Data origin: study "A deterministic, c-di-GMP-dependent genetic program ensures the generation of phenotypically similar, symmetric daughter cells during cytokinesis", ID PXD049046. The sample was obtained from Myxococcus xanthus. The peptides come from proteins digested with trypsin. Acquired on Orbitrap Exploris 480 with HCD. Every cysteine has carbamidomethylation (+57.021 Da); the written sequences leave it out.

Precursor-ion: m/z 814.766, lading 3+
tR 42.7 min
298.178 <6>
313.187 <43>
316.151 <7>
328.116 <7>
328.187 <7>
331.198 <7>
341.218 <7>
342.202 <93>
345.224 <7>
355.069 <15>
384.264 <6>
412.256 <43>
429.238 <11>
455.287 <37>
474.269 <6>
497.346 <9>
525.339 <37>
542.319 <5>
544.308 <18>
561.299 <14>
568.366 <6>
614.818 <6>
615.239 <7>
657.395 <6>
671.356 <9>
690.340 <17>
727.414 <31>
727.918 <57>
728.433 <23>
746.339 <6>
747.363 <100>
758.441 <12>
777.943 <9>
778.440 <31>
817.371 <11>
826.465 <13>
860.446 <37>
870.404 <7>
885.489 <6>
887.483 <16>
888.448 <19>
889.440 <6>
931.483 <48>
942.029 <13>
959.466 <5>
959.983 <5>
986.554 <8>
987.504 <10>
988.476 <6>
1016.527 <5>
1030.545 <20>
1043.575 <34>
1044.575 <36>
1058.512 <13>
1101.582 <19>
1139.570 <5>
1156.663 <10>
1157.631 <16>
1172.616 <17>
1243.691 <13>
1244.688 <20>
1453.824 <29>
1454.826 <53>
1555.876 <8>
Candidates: {"ALQVLPDDFGTLAAVALGESEAVR": 0.99}
Explained intensity: 36%
Assignments: y7 (747.363); y9 (931.483); b3 (313.187); b4 (412.256); b5 (525.339); y8 (860.446); y10 (1030.545); y11 (1101.582); y12 (1172.616); y6 (690.340); y5 (561.299); a5 (497.346); y3 (345.224); PDD internal (328.116); LQV internal (341.218); y4 (474.269); b11-H2O (1139.570)